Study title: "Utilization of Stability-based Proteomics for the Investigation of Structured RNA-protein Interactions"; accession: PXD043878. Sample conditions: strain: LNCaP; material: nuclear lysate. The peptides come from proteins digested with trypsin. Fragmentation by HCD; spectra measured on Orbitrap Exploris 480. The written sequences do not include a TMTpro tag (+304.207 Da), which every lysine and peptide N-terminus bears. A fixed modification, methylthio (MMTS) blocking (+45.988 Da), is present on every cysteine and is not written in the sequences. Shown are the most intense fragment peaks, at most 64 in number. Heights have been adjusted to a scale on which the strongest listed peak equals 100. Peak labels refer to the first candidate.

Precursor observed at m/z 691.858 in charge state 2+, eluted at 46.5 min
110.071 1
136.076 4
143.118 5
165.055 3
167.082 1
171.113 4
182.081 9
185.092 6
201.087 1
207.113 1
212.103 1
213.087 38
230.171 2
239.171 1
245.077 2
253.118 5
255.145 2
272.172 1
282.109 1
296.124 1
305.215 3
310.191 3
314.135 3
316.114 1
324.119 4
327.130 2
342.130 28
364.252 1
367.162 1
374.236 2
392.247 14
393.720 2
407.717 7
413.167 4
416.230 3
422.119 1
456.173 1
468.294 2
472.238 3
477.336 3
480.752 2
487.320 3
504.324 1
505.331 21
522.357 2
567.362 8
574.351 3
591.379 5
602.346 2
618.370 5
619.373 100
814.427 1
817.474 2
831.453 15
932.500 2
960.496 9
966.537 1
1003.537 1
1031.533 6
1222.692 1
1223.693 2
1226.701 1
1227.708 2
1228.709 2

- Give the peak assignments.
  136.076 is Imm-Y, 143.118 is internal AV-CO, 171.113 is internal AV, 182.081 is y1, 185.092 is internal PD-CO, 201.087 is internal EA, 212.103 is internal NP, 213.087 is internal PD, 245.077 is internal DE, 253.118 is y2, 305.215 is intact tag, 316.114 is internal DEA, 324.119 is internal PDE-H2O, 327.130 is internal NPD, 342.130 is internal PDE, 364.252 is a1, 392.247 is b1, 413.167 is internal PDEA, 456.173 is internal NPDE, 477.336 is a2, 487.320 is b2-H2O, 505.331 is b2, 591.379 is a3, 602.346 is b3-NH3, 619.373 is b3, 814.427 is b5-NH3, 831.453 is b5, 932.500 is a6, 960.496 is b6, 1003.537 is a7, 1031.533 is b7

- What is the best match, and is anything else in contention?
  {"SINPDEAVAY": "99%"}

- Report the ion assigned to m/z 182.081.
  The identity of the m/z 182.081 peak is y1: the last residue (Y), charge 1+.

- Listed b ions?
  b1, b2, b3, b5, b6 and b7.

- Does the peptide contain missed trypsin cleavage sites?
  No.

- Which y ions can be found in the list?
  y1 and y2.